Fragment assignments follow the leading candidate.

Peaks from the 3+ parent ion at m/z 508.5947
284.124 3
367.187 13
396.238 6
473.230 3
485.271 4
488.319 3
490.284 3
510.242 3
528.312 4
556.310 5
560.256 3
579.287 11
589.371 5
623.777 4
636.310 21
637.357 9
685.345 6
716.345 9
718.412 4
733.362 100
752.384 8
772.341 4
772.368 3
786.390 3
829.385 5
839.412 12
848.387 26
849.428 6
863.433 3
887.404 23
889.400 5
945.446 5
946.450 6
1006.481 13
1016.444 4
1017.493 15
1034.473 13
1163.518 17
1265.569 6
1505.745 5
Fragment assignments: 490.284 (y4), 637.357 (y5), 752.384 (y6), 839.412 (y7), 556.310 (b4), 685.345 (b5), 772.368 (b6), 887.404 (b7), 1034.473 (b8), 1163.518 (b9), 623.777 (b10-H2O²⁺), 528.312 (a4), 1006.481 (a8)
Shortlist: {"RKPC(+71.04)ESDFETIK": "99%"}
Modified residues: propionamide on C4
Error: +11.3 ppm
Cleavages seen: 6 of 11
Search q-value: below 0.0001
Protein match: Microtubule-associated serine/threonine-protein kinase 3 (MAST3, O60307)
Location: 360-371
Protein's organism: Homo sapiens
Observed mass: 1522.762 Da
Residues whose order the peaks leave open: R1-C4, T10-K12

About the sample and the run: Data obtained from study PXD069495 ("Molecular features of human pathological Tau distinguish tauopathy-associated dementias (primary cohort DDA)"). Material from Homo sapiens was analysed. Peptides were produced with trypsin as the protease. For these measurements the instrument was timsTOF Pro.